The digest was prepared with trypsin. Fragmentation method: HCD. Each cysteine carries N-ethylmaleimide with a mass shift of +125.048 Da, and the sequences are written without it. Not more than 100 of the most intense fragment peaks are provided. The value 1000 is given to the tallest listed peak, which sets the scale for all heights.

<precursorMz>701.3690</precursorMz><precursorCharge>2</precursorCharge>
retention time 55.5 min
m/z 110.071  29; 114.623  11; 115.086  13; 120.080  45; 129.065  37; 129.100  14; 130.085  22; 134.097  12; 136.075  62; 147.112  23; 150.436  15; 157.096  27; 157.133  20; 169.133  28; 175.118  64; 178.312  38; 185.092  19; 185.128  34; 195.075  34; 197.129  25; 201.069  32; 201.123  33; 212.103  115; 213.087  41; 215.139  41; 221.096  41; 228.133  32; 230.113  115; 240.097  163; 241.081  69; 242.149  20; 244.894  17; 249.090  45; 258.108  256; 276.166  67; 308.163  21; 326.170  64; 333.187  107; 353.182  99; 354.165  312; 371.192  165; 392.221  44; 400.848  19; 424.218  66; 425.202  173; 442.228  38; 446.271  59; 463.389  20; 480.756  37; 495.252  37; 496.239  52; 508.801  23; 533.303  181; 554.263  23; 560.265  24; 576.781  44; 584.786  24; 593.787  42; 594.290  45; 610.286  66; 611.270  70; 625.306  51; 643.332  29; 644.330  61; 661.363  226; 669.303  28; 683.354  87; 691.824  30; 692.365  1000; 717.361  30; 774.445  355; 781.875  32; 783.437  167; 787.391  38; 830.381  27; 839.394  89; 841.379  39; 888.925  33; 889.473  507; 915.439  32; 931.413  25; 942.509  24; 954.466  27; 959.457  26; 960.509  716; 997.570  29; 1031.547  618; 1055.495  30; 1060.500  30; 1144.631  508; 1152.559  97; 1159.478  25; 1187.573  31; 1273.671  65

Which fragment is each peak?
[(692.365, "parent-H2O^2"), (960.509, "y9"), (1031.547, "y10"), (1144.631, "y11"), (889.473, "y8"), (774.445, "y7"), (354.165, "b3-NH3"), (258.108, "b2"), (661.363, "y6"), (533.303, "y5"), (425.202, "b4-NH3"), (371.192, "b3"), (240.097, "b2-H2O"), (230.113, "a2"), (333.187, "y3"), (353.182, "b3-H2O"), (611.270, "b6-NH3"), (241.081, "b2-NH3"), (276.166, "y2"), (424.218, "b4-H2O"), (610.286, "b6-H2O"), (1273.671, "y12"), (175.118, "y1"), (644.330, "y6-NH3"), (446.271, "y4"), (496.239, "b5-NH3"), (442.228, "b4"), (480.756, "y9^2"), (495.252, "b5-H2O"), (185.128, "internal LA"), (201.123, "internal SL"), (157.133, "internal LA-CO"), (242.149, "internal LQ")]

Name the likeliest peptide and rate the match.
QELAADLQSLGTR
Probability correct: 99%

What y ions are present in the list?
y1, y2, y3, y4, y5, y6, y7, y8, y9, y10, y11 and y12.

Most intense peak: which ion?
The signal at m/z 692.365 is annotated parent-H2O^2: the whole peptide after loss of water.